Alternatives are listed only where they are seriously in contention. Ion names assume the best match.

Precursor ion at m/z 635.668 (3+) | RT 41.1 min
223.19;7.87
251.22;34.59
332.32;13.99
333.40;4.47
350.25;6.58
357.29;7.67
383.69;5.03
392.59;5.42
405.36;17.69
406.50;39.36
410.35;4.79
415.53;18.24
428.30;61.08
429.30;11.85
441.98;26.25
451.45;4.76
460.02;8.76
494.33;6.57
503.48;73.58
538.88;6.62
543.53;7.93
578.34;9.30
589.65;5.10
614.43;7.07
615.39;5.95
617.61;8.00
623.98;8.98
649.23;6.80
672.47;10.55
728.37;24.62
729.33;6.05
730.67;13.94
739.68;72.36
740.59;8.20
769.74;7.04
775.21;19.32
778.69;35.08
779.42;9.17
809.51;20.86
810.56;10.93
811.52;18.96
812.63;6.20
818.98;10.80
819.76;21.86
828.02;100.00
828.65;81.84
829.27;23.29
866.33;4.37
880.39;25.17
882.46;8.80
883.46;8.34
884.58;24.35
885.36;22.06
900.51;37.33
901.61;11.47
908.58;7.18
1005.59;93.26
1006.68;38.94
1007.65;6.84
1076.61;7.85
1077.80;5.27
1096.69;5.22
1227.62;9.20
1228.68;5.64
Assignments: y3 +PLK (357.29), y4 +A (428.30), y6 +ED (672.47), y7 +H (809.51), y7++ (405.36), y8 +V (908.58), y9 +P (1005.59), y9++ (503.48), y10 +A (1076.61), y10++ (538.88), y14++ (778.69), y15++ +V (828.02), y16++ +L (884.58), b2 +HL (251.22), b3 +V (350.25), b4 +T (451.45), b5 +Y (614.43), b6 +N (728.37), b7++ +T (415.53), b8 +A (900.51), b10 +PV (1096.69), b11++ +H (617.61), b13++ +ED (739.68), b14++ +A (775.21), b16++ +PL (880.39), y4-H2O (410.35), y9-H2O++ (494.33), y15-H2O++ (818.98), b3-H2O (332.32), b7-H2O (811.52), b8-H2O (882.46), b8-H2O++ (441.98), a2 (223.19), y4 isotope (429.30), b6 isotope (729.33), y7 isotope (810.56), b7-H2O isotope (812.63), b8 isotope (901.61), y9 isotope (1006.68), y10 isotope (1077.80)
Shortlist: {"HLVTYNTAPVHEDAPLK": "firm, 99%"}
Mods: none; Elemental formula: C86H133N23O26; Calculated mass: 1903.9792 Da; Explained intensity: 74%; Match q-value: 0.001; Neutral mass: 1903.982 Da; Specificity: one end was not made by the enzyme

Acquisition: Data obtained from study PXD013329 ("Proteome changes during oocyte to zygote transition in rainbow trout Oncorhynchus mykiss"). Sample origin: Oncorhynchus mykiss. The study measures proteome changes in rainbow trout eggs across the oocyte-to-zygote transition using label-free quantification. Eggs from six females were sampled unfertilized and at 50 min, 200 min and 15 h after fertilization. The sample: material: egg; extract: 1% SDS lysate, in-gel trypsin digest. Proteolysis: trypsin. Fragment spectra were generated by CID and measured on LTQ Orbitrap Elite. MS2 resolution: low (0.5 m/z tolerance).